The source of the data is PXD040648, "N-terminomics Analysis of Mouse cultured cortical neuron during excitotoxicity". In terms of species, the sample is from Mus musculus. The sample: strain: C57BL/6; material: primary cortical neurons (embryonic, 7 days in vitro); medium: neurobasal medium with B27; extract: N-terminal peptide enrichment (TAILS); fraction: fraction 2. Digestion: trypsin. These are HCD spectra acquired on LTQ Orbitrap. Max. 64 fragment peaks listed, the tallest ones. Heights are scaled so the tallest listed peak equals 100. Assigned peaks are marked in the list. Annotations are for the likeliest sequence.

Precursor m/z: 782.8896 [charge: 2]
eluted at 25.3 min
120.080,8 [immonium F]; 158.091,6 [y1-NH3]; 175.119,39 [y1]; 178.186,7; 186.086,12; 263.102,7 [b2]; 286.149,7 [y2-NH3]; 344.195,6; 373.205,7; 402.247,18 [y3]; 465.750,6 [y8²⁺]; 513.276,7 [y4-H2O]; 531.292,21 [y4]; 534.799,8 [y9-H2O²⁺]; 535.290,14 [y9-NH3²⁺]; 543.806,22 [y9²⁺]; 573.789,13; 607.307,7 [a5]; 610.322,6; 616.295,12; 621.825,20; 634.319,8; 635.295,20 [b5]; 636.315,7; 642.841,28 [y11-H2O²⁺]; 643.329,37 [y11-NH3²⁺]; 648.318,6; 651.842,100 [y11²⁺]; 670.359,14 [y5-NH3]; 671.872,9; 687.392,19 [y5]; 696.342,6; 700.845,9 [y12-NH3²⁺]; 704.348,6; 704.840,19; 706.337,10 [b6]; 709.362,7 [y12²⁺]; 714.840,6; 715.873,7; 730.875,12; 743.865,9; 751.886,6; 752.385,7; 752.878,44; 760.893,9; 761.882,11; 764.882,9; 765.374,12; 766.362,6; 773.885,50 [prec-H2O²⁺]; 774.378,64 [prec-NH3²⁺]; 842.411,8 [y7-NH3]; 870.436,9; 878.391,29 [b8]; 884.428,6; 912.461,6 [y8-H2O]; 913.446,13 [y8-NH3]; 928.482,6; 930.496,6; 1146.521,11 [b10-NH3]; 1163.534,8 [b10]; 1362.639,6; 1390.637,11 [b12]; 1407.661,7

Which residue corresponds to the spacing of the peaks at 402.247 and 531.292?
The gap amounts to 129.045; the matching residue is glutamate (E) at residue mass 129.043.

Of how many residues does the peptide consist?
13 residues.

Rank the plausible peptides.
1. FDSEK[Dimethyl]AGDREVQR: 0.90